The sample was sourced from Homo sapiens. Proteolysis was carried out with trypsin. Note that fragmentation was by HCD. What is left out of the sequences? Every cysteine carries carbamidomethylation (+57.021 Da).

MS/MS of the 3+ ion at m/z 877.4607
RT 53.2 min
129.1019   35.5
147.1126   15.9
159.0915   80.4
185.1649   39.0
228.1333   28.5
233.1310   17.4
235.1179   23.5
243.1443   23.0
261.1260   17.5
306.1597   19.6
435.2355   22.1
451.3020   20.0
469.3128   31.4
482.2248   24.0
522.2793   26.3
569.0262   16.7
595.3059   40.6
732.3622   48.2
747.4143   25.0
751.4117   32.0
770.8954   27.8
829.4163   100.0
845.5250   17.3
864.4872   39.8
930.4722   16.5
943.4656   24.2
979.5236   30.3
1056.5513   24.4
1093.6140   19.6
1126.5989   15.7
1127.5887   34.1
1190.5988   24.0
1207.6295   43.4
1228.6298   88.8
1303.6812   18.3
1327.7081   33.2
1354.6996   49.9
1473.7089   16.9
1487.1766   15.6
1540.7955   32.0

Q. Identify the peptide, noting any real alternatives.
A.
#1 INKLMNESLM[+15.9949]LVTALNPHIGYDK (high, 95%)

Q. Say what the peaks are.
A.
m/z 129.10: y1-H2O
m/z 147.11: y1
m/z 228.13: b2
m/z 233.13: internal-LM[+15.9949]-CO
m/z 235.12: internal-PH
m/z 243.14: internal-NK
m/z 261.13: internal-LM[+15.9949]
m/z 451.30: b4-H2O
m/z 469.31: b4
m/z 482.22: y4
m/z 522.28: b9++
m/z 595.31: y5
m/z 732.36: y6
m/z 829.42: y7
m/z 930.47: b8
m/z 943.47: y8
m/z 1056.55: y9
m/z 1126.60: b10-CH4SO
m/z 1127.59: y10
m/z 1190.60: b10
m/z 1228.63: y11
m/z 1303.68: b11
m/z 1327.71: y12

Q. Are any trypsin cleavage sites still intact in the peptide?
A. 1, located after K3.

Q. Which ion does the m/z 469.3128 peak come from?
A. The m/z 469.3128 peak is b4, meaning the first 4 residues (INKL), charge 1+.

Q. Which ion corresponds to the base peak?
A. Assignment for m/z 829.4163: y7, i.e. the last 7 residues (PHIGYDK), charge 1+.

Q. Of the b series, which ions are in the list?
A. b2, b4, b8, b9, b10 and b11.